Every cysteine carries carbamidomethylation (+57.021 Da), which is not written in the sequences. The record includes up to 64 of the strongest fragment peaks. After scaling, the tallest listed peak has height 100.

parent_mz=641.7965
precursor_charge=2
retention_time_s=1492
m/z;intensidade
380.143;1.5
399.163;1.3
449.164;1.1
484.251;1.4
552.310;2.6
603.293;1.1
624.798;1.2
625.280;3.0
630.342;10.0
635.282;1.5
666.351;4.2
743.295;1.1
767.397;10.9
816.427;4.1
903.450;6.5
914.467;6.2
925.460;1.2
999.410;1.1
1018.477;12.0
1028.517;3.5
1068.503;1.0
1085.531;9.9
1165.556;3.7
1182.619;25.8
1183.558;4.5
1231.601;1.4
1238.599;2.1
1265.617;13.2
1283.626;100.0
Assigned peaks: 630.342 = y6; 816.427 = y7 +W; 903.450 = y8 +S; 1018.477 = y9 +D; 380.143 = b3 +TYD; 449.164 = b4-H2O
Putative peptide: TYDSWPASDIK
Match probability: 90%
Alternatives: none found
Modifications: none
Precursor error: -7.2 ppm
Matched intensity: 15%
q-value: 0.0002
Taxon: Periconia digitata
Measured neutral mass: 1281.578 Da
Residues whose order the peaks leave open: T1-Y2, P6-K11

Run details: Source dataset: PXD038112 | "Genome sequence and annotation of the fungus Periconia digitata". Sample from Periconia digitata. Experimental condition: strain: Y3 (CNCM I-4278); material: mycelium. Enzymatic digestion was performed using trypsin. Instrument = timsTOF Pro.